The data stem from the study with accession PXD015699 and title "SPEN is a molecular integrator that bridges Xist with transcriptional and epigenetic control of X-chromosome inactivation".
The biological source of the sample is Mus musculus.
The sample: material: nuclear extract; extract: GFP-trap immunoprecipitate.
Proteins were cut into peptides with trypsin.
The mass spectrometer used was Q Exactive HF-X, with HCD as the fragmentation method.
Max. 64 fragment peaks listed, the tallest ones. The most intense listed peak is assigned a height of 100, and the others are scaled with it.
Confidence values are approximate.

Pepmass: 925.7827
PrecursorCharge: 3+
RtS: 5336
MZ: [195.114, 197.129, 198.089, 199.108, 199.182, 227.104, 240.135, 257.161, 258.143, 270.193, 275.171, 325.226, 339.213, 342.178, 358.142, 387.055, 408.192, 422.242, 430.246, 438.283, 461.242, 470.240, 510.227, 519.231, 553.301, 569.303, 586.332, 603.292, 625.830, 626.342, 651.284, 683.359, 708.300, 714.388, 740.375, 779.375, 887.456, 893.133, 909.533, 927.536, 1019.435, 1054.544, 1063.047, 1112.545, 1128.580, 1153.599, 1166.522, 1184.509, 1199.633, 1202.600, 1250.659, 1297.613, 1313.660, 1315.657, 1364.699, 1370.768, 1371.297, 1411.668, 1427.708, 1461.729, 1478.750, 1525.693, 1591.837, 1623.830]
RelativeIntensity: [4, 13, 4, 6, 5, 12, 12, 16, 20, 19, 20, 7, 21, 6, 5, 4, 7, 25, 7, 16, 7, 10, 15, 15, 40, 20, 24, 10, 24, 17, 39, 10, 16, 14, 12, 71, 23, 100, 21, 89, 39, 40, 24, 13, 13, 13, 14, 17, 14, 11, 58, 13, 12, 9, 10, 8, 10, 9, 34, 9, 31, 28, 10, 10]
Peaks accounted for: 275.171: y2 +QK, 422.242: y3 +F, 779.375: y6 +PEM, 1054.544: y8 +KF, 1153.599: y9 +V, 1250.659: y10 +P, 625.830: y10++, 1364.699: y11 +N, 1478.750: y13 +GG, 1591.837: y14 +L, 1063.047: y19++, 270.193: b2 +RL, 651.284: b5 +S(+79.97)VD, 708.300: b6 +G, 519.231: b9++ +PMT, 1184.509: b10 +F, 1297.613: b11 +L, 1411.668: b13 +GG, 1525.693: b14 +N, 257.161: y2-H2O, 258.143: y2-NH3, 1461.729: y13-NH3, 339.213: b3-H3PO4, 438.283: b4-H3PO4, 553.301: b5-H3PO4, 1019.435: b9-H2O, 470.240: b9-H3PO4++, 510.227: b9-H2O++, 1166.522: b10-H2O, 1199.633: b11-H3PO4, 1313.660: b13-H3PO4, 1427.708: b14-H3PO4, 1623.830: b16-H3PO4, 1128.580: b21-H3PO4++, 893.133: precursor-H3PO4+++, 197.129: internal-PV, 199.108: internal-PE-CO, 227.104: internal-PE, 325.226: internal-PVK, 342.178: internal-LGGN, 358.142: internal-PEM
Likeliest peptide: RLS(+79.97)VDGPMTFLGGNPVKFPEMFQK
Conf.: high, 99%
Alternatives: nothing close
PTMs: phosphorylation on S3
Chemical formula: C123H192N31O36PS2
Monoisotopic mass: 2774.3325 Da
Precursor mass error: -2.3 ppm
Matched intensity: 73%
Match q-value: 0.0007